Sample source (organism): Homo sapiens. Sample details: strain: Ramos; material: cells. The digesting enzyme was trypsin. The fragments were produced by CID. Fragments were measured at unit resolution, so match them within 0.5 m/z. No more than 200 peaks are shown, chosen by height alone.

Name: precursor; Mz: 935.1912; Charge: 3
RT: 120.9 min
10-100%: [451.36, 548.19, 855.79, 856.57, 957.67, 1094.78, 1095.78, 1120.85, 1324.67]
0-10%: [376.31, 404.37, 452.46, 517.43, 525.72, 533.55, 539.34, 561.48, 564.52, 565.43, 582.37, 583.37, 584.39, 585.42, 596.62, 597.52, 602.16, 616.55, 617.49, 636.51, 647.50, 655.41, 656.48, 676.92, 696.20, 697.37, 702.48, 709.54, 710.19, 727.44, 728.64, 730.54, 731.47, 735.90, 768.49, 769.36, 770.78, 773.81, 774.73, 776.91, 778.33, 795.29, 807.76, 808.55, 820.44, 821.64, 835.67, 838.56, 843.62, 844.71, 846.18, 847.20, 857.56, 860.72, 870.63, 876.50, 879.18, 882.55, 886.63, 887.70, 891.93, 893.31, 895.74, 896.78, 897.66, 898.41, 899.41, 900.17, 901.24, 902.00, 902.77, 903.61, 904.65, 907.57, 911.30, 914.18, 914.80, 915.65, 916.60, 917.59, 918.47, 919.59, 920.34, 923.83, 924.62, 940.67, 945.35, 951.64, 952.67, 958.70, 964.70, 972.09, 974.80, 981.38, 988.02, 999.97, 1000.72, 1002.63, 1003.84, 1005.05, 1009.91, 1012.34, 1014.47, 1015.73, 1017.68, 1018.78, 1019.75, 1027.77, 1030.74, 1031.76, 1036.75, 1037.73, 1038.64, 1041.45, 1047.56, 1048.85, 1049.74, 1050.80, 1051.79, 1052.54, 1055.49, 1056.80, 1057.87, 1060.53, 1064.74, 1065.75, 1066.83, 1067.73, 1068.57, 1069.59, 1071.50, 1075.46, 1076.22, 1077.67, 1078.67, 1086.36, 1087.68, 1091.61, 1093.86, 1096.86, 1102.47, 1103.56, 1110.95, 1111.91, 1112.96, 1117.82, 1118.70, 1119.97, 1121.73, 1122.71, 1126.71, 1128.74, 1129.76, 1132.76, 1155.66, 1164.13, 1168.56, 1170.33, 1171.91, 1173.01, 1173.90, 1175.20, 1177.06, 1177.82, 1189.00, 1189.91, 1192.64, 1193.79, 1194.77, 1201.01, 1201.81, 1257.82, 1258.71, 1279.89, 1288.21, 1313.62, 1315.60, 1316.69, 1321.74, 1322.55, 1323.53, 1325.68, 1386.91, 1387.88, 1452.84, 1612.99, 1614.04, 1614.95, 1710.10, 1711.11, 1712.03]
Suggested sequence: (tmtpro)-VLVNLNHPPEEENVFLAPQLAR (99%)
Calculated mass: 2802.5353 Da | Mass error: +5.9 ppm | Intensity explained: 30% | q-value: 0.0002 | Protein: Helicase ARIP4 (RAD54L2, Q9Y4B4) | Species: Homo sapiens | Stretches of unproven order: P9-E11, N13-V14, P18-R22
Assigned peaks: {"584.39": "y5", "655.41": "y6", "768.49": "y7", "915.65": "y8", "1128.74": "y10", "1257.82": "y11", "1612.99": "y14", "855.79": "y15²⁺", "404.37": "b1", "517.43": "b2", "616.55": "b3", "730.54": "b4", "843.62": "b5", "957.67": "b6", "548.19": "b7²⁺", "1110.95": "b17²⁺", "1077.67": "b7-NH3", "1066.83": "b16-NH3²⁺ or a7", "1094.78": "b7 or y19²⁺", "585.42": "y5 iso1", "731.47": "b4 iso1", "769.36": "y7 iso1", "844.71": "b5 iso1", "916.60": "y8 iso1", "958.70": "b6 iso1", "1258.71": "y11 iso1"}